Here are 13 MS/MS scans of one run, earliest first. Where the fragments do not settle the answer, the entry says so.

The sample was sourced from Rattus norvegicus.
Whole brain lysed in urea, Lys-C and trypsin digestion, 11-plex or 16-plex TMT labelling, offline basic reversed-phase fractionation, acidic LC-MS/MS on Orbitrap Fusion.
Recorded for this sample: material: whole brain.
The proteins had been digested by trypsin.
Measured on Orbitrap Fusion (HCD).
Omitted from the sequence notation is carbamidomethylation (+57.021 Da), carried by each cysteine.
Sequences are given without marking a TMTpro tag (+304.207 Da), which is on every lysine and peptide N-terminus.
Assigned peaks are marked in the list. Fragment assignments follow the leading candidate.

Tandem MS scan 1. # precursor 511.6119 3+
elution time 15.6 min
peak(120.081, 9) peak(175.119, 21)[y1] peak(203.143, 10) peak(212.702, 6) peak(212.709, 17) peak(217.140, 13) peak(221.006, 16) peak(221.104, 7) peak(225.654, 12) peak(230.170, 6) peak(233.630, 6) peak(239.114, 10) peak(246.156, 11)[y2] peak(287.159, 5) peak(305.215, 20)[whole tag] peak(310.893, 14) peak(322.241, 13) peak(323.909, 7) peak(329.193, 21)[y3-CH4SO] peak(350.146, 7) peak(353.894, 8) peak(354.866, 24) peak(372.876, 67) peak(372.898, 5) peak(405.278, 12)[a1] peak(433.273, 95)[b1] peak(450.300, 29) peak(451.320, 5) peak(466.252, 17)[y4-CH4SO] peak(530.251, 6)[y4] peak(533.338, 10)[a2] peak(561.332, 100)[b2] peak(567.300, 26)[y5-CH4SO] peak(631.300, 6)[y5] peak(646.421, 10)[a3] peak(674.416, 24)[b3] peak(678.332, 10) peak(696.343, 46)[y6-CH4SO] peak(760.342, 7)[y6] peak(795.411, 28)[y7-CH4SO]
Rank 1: QQLVETHM[Oxidation]AR
Estimated probability: 99%
Alternatives: none found
Calculated monoisotopic mass: 1531.8102 Da
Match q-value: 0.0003
Protein match: Amyloid-beta precursor protein (App, P08592)

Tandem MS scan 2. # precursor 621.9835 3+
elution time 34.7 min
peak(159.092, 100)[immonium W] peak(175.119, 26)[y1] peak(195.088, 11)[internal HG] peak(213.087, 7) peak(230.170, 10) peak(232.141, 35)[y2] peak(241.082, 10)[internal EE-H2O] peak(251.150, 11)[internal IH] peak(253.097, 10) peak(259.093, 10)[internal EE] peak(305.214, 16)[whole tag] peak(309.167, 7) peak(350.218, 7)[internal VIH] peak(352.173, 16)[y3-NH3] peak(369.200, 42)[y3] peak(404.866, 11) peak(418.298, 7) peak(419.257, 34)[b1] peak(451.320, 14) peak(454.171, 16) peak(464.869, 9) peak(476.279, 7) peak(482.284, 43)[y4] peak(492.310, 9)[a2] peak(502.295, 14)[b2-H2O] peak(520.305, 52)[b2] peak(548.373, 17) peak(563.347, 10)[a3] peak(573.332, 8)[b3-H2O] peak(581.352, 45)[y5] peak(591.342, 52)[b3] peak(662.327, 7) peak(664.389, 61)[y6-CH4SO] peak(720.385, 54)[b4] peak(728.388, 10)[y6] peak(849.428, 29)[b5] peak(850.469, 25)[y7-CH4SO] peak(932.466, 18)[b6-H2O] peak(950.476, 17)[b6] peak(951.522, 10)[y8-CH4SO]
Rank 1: NTAEETWM[Oxidation]VIHGR
Estimated probability: 99%
Alternatives: none found
Calculated monoisotopic mass: 1862.9270 Da
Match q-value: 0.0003
Protein match: Cytochrome b5 type B (Cyb5b, P04166)

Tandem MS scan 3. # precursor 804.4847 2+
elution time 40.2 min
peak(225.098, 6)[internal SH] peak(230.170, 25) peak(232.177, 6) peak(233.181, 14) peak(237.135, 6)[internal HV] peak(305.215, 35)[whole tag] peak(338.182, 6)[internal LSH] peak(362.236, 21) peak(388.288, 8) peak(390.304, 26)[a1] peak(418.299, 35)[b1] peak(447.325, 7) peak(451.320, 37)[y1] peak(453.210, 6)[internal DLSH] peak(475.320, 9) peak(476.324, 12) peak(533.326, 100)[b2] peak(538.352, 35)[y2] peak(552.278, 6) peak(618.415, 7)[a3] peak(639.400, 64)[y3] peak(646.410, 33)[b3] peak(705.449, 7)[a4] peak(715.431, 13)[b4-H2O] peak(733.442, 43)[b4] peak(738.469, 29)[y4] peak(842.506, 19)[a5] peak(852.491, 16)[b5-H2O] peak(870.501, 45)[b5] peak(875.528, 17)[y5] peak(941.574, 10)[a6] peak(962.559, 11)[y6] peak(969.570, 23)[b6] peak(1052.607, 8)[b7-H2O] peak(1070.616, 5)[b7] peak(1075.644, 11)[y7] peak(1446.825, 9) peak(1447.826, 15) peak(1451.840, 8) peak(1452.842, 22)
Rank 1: IDLSHVTSK
Estimated probability: 99%
Alternatives: none found
Calculated monoisotopic mass: 1606.9540 Da
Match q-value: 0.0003
Protein match: Microtubule-associated protein 2 (Map2, P15146)

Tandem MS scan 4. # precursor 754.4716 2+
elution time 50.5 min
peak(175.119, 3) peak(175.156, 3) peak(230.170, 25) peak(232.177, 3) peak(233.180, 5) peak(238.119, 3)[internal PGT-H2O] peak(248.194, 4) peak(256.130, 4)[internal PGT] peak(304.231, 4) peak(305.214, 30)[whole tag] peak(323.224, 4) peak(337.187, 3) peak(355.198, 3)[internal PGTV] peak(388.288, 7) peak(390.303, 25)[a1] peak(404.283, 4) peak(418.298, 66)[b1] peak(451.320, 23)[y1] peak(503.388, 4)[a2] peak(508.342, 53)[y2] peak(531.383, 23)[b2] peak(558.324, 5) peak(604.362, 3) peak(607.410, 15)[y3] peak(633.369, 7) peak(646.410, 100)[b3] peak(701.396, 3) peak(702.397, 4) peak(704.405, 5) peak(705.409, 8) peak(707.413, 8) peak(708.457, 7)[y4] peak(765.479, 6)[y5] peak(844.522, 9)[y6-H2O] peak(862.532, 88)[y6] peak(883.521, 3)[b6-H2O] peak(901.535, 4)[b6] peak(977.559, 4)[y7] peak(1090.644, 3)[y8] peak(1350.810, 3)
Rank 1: LLDPGTVGK
Estimated probability: 99%
Alternatives: none found
Calculated monoisotopic mass: 1506.9267 Da
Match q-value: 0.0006

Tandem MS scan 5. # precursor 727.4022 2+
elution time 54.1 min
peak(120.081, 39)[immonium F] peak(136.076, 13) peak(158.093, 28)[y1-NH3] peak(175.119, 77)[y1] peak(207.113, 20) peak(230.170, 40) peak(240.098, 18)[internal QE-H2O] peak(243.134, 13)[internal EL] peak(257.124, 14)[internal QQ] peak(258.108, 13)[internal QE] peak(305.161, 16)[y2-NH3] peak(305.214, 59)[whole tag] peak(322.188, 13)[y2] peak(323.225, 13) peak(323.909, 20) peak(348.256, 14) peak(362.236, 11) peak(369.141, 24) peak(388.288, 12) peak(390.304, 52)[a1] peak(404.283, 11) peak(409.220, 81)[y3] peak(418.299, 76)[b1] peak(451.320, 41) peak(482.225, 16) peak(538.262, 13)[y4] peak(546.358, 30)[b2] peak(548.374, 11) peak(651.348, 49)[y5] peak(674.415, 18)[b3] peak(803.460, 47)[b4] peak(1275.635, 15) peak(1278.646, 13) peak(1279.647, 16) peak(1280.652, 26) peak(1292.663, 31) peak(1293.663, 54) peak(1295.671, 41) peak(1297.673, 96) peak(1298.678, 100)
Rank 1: LQQELESFR
Estimated probability: 99%
Alternatives: none found
Calculated monoisotopic mass: 1452.7897 Da
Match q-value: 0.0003
Protein match: Tyrosine-protein phosphatase non-receptor type 23 (Ptpn23, O88902)

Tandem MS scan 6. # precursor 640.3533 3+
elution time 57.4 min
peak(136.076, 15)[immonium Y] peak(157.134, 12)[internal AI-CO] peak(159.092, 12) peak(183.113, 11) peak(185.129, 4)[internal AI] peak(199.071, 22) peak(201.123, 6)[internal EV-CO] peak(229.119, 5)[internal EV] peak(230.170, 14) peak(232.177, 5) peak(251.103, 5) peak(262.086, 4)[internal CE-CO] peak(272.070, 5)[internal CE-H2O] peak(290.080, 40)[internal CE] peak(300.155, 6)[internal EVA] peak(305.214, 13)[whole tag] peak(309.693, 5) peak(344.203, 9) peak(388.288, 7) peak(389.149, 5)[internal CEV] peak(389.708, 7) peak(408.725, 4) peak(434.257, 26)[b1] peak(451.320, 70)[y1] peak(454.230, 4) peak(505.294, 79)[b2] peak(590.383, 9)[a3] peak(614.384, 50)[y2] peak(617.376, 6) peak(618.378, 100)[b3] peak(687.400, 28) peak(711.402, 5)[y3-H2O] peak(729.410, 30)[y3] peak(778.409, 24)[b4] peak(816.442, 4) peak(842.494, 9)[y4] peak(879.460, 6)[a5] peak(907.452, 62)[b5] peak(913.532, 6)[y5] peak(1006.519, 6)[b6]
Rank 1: EAICEVALDYK
Estimated probability: 99%
Alternatives: none found
Calculated monoisotopic mass: 1918.0367 Da
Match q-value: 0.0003
Protein match: Spectrin beta chain (Sptbn1, A6JQC5)

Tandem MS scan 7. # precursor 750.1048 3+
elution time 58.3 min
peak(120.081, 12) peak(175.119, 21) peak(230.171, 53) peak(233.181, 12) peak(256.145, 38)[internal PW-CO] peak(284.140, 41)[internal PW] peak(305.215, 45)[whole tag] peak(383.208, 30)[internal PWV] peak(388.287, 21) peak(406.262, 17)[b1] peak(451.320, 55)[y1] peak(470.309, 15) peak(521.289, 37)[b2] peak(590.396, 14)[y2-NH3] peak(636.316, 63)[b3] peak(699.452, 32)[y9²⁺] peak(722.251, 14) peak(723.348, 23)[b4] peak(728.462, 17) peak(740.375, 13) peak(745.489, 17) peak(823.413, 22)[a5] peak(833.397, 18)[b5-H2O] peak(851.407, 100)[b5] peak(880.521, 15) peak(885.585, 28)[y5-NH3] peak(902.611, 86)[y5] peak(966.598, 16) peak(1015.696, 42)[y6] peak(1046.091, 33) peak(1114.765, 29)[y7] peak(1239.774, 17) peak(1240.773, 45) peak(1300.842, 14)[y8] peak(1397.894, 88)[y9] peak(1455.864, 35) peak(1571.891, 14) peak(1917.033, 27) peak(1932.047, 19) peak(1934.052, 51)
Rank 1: TDDSQPWVLPVVRK
Estimated probability: 99%
Alternatives: none found
Calculated monoisotopic mass: 2247.2872 Da
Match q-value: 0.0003
Protein match: Aspartate aminotransferase, cytoplasmic (Got1, P13221)

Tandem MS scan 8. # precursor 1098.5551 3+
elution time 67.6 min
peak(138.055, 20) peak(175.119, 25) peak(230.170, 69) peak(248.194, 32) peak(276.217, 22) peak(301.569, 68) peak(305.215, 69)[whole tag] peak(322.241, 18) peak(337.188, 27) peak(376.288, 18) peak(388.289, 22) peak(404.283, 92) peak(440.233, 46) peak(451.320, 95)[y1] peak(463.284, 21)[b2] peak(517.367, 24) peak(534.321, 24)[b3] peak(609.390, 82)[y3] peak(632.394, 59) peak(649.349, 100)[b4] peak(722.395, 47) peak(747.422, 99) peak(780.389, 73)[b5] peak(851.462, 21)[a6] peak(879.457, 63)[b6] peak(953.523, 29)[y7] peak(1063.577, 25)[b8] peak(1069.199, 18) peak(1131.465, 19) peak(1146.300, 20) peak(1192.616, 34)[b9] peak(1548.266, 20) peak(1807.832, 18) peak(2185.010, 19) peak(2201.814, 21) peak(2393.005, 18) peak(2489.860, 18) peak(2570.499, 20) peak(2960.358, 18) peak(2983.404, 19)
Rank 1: GTADMVLAELYVSDREGNDATGDGTK
Estimated probability: 90%
Alternatives: none found
Calculated monoisotopic mass: 3292.6378 Da
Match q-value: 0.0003
Protein match: Asparagine--tRNA ligase, cytoplasmic (Nars1, F1LPV0)

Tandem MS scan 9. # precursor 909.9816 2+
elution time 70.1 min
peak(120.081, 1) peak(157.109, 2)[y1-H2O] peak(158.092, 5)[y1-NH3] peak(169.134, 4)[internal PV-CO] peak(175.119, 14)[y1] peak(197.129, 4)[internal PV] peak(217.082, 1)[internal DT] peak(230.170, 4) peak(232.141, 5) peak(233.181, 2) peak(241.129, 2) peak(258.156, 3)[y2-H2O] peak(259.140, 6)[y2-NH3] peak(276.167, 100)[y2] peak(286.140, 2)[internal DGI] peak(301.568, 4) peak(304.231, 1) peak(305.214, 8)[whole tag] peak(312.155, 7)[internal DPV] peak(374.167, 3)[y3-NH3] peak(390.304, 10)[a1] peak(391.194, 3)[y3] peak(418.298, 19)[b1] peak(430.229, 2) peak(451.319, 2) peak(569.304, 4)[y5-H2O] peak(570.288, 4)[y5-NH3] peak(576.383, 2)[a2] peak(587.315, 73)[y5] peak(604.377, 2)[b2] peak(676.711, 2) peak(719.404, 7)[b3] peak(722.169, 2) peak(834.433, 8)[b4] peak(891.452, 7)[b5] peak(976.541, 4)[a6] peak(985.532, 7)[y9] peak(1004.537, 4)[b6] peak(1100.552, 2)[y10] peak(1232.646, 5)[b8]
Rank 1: LWDDGIIDPVDTR
Estimated probability: 99%
Alternatives: none found
Calculated monoisotopic mass: 1817.9484 Da
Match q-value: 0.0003
Protein match: Methylcrotonoyl-CoA carboxylase beta chain, mitochondrial (Mccc2, Q5XIT9)

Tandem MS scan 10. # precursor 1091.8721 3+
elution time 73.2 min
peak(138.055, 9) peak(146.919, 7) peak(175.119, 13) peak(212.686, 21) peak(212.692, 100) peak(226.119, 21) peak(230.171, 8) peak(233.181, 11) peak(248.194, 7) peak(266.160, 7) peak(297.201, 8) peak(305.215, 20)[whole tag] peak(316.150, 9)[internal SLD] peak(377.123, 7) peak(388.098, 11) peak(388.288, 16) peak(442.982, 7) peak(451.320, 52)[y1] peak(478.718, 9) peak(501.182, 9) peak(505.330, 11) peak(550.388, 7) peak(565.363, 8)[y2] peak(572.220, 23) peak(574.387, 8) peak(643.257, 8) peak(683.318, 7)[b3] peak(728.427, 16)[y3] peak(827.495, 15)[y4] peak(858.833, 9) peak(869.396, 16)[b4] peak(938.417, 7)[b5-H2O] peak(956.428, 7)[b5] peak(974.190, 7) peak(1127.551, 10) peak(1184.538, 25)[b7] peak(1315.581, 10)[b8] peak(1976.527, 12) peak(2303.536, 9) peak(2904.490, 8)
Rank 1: MCSWSLDMLSTPQESM[Oxidation]ELVYNK
Estimated probability: 90%
Alternatives: none found
Calculated monoisotopic mass: 3272.5723 Da
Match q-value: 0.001

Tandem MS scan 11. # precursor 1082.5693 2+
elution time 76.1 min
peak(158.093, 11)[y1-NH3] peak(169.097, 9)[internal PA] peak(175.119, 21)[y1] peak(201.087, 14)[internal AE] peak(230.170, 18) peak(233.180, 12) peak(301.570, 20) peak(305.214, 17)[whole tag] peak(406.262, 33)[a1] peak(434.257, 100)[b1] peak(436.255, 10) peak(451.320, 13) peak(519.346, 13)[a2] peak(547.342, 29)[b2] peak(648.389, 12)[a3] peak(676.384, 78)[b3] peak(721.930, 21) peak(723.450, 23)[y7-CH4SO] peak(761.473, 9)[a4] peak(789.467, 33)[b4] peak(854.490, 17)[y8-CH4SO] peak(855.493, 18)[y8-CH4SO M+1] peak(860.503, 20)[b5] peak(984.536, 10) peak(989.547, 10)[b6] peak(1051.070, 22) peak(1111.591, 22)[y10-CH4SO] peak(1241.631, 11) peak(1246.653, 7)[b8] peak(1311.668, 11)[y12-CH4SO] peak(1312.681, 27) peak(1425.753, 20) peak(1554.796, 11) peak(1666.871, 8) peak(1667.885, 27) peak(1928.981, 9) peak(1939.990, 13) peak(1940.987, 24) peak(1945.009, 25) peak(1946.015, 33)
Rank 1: EIEIAEQEMPALM[Oxidation]ALR
Estimated probability: 50%
Alternatives: EIEIAEQEM[Oxidation]PALMALR (50%)
Too few site-determining ions to place the modification firmly.
Protein match: Adenosylhomocysteinase-like 2 (Ahcyl2, A0A8I6ABA9)

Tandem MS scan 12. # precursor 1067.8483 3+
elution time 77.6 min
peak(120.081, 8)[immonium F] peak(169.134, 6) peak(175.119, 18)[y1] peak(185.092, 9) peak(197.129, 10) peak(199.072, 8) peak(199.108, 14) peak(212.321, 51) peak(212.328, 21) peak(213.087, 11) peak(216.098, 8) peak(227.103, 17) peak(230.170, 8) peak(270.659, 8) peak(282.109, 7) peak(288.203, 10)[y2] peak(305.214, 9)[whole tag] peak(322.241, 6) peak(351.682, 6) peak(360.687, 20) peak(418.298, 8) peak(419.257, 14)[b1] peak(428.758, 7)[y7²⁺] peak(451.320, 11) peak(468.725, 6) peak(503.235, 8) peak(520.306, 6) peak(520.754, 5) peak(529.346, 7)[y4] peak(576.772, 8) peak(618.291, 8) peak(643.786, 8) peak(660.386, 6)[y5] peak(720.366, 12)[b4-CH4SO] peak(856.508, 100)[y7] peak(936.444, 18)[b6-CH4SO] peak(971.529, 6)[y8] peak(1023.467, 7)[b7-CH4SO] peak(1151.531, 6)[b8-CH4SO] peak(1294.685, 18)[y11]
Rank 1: NMM[Oxidation]SSESQTSELDFPEPDPVMQLLR
Estimated probability: 50%
Alternatives: NM[Oxidation]MSSESQTSELDFPEPDPVMQLLR (40%)
Too few site-determining ions to place the modification firmly.
Protein match: Coiled-coil domain containing 136 (Ccdc136, D4AAR7)

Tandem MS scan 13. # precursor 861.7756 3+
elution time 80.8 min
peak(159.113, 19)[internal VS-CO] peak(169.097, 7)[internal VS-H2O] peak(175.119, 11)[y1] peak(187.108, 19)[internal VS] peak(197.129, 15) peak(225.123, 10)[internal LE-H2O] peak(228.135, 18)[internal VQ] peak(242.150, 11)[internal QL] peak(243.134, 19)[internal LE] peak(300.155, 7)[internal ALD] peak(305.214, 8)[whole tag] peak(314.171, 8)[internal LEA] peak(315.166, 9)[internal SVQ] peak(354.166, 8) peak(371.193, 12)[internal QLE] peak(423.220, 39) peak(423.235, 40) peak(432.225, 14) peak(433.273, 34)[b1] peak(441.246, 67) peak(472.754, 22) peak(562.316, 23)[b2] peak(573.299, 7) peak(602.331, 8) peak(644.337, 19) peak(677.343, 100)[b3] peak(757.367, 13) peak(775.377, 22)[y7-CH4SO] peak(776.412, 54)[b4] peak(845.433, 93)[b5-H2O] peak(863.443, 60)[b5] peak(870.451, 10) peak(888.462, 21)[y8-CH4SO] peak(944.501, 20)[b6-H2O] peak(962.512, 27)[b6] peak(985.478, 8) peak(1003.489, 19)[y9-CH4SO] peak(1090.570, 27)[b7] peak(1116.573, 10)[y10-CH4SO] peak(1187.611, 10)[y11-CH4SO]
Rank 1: QEDVSVQLEALDIM[Oxidation]ADMLSR
Estimated probability: 60%
Alternatives: QEDVSVQLEALDIMADM[Oxidation]LSR (30%)
Too few site-determining ions to place the modification firmly.
Protein match: Cullin-associated NEDD8-dissociated protein 1 (Cand1, P97536)